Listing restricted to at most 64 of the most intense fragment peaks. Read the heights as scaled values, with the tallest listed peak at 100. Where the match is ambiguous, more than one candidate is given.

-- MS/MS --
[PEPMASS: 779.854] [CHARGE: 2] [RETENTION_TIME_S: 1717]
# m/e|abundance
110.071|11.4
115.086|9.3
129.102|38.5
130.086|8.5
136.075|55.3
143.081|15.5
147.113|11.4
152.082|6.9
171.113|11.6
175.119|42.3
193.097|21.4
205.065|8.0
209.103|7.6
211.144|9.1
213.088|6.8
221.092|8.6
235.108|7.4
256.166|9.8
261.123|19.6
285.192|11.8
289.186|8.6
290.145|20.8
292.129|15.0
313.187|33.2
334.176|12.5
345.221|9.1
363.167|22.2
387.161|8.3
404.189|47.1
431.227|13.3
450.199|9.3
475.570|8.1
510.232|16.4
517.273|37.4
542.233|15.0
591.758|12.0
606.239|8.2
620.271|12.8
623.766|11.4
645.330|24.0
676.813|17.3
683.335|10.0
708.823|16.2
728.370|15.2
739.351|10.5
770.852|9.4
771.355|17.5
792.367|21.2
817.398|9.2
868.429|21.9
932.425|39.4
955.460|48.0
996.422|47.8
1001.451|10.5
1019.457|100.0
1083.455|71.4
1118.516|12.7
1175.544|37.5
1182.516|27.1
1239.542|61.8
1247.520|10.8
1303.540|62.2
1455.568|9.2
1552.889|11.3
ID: AAIGYSGM[Oxidation]M[Oxidation]QLNDR, 99%
Modifications: oxidation on M8 and oxidation on M9 | Molecular formula: C63H103N19O23S2 | Share of listed intensity explained: 65% | Cleavages seen: 11 of 13 | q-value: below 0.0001 | Neutral mass: 1557.693 Da | Order taken from the database: G7-M8
Explained peaks: 1019.46 y9-CH4SO, 1083.46 y9, 1303.54 y11, 1239.54 y11-CH4SO, 136.08 Imm-Y, 996.42 y8, 404.19 y3, 175.12 y1, 932.43 y8-CH4SO, 517.27 y4, 313.19 b4, 1182.52 y10-CH4SO, 645.33 y5, 193.10 int. GY-CO, 792.37 y6, 290.15 y2, 771.36 precursor-H2O++ 13C, 510.23 y9-CH4SO++, 143.08 b2, 728.37 y6-CH4SO, 542.23 y9++, 334.18 int. IGY, 285.19 a4, 171.11 int. IG, 623.77 y10++, 256.17 b3, 770.85 precursor-H2O++, 115.09 a2, 221.09 int. GY, 387.16 y3-NH3, 205.07 int. GM[Oxidation]

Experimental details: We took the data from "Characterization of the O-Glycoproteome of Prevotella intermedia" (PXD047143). The sample was sourced from Prevotella intermedia ATCC 25611 = DSM 20706. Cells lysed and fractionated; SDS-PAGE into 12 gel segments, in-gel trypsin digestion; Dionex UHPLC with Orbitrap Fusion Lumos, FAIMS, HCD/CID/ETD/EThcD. Conditions of this sample: strain: ATCC 25611. Peptides were produced with trypsin as the protease. Recorded on Orbitrap Fusion Lumos.